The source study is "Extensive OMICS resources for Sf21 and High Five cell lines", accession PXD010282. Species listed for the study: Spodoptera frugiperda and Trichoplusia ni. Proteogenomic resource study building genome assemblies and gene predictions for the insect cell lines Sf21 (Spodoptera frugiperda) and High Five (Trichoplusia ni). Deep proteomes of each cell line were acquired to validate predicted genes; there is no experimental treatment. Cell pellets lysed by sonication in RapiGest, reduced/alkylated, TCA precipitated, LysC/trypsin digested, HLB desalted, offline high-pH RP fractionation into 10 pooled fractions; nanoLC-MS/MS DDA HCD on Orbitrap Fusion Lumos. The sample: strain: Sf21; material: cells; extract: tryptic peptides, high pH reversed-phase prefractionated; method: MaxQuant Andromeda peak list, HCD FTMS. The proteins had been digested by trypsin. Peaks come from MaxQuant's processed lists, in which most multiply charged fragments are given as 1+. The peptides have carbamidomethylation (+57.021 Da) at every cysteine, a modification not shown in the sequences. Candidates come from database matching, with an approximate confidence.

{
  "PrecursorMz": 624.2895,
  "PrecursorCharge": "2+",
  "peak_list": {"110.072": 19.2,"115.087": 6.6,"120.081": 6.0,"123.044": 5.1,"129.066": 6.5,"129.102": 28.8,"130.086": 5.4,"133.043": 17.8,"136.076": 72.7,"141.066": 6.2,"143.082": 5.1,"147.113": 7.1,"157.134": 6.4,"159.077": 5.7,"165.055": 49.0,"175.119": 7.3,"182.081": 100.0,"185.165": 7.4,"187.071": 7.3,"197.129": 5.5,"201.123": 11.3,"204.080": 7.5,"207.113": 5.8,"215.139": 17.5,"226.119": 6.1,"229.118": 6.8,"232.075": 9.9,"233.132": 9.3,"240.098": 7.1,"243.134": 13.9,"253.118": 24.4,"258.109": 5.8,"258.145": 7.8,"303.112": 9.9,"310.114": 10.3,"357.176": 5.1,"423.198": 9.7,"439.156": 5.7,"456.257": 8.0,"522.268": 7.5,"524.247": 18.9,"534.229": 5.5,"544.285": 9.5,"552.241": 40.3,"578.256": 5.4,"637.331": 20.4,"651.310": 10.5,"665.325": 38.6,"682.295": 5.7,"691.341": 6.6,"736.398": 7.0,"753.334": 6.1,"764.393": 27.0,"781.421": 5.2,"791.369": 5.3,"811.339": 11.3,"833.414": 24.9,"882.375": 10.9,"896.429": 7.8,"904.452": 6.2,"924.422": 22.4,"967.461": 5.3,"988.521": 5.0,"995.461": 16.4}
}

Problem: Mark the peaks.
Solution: 110.072 H immonium, 115.087 AA-28 internal, 133.043 C(cam) immonium, 136.076 Y immonium, 143.082 AA internal, 159.077 EG-28 internal, 182.081 y1, 187.071 EG internal, 204.080 CA-28 internal, 215.139 a2, 232.075 CA internal, 243.134 b2, 253.118 y2, 303.112 CAA internal, 310.114 GDH internal, 423.198 GDHI internal, 439.156 EGDH internal, 524.247 a5, 534.229 b5-18, 552.241 b5, 637.331 a6, 665.325 b6, 736.398 a7, 764.393 b7, 896.429 a8, 924.422 b8, 967.461 a9, 995.461 b9

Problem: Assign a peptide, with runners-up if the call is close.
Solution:
1) IEGDHIVCAAY: very high

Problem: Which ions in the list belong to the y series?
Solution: y1 and y2.